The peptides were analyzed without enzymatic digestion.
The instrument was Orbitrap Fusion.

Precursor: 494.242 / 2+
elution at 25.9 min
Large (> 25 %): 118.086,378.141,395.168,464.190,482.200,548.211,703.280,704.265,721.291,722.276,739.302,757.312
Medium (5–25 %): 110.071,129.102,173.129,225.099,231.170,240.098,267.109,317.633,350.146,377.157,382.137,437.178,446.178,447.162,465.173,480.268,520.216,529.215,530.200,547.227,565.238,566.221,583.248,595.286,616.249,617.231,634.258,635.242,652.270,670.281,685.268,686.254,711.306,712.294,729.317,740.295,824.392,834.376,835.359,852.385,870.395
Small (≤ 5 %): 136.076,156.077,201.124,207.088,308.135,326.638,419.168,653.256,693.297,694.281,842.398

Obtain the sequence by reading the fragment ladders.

The precursor, m/z 494.242 with charge state 2+, has neutral mass 986.469 Da.

Stepping through the b ions from the N-terminus, beginning from a proton (1.007):
b? 395.168: +394.161 = a stretch that the mass alone does not identify
b? 482.200: +87.032 = S
b? 583.248: +101.048 = T
b? 670.281: +87.033 = S
b? 757.312: +87.031 = S
b? 870.395: +113.083 = L/I
The last b ion falls 99.07 short of MH+ minus water, which corresponds to V

Together the steps give [gap 394.161]STSSLV, with each open stretch written as its mass. Leu and Ile weigh the same, so both are written L.

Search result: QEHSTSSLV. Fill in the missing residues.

The gap of 394.161 is QEH, calculated 394.160.
Its calculated mass is 986.467 Da, and the precursor gives 986.469.

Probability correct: 99%
Annotated peaks:
- y1, 118.086
- y2, 231.170
- b3, 395.168
- b4, 482.200
- b5, 583.248
- b6, 670.281
- b7, 757.312
- b8, 870.395
- b2-H2O, 240.098
- b3-H2O, 377.157
- b3-NH3, 378.141
- b4-H2O, 464.190
- b4-NH3, 465.173
- b5-H2O, 565.238
- b5-NH3, 566.221
- b6-H2O, 652.270
- b6-NH3, 653.256
- b6-H2O^2+, 326.638
- b7-H2O, 739.302
- b8-H2O, 852.385
- a7, 729.317
- a8, 842.398
- internal SL-CO, 173.129
- internal SL, 201.124
- internal HS-H2O, 207.088
- internal HS, 225.099
- internal EH, 267.109
- immonium H, 110.071